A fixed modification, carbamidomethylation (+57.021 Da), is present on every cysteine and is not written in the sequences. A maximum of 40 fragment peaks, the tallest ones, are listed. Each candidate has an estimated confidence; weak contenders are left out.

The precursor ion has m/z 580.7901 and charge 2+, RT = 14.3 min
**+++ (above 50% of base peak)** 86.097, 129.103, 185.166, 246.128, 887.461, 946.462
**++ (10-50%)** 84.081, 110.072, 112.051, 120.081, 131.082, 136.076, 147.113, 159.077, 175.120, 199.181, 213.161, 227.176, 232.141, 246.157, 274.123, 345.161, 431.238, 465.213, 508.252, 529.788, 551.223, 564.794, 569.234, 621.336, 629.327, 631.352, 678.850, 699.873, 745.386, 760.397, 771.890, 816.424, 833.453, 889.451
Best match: CLAANDIQGAK
Confidence in the match: confident
Alternatives: -
Molecular formula: C47H81N15O17S; Cleavages seen: 4 of 10; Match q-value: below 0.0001; Neutral mass: 1159.566 Da
Peak annotations:
imm K-NH3	84.08
imm L/I	86.10
y1-H2O	129.10
y1	147.11
a2	246.13
b2	274.12
b3	345.16
y7	745.39
y8	816.42
y9	887.46

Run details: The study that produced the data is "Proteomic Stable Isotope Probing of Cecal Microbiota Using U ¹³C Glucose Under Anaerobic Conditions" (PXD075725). Conditions of this sample: organism: mouse cecal microbiota; treatment: 100% U-13C glucose labelling; medium: deoxygenated M9 medium with 0.3 g/L sodium thioglycolate; setting: anaerobic incubation. For digestion, trypsin was used. Instrument and fragmentation method: Orbitrap Fusion Lumos, HCD.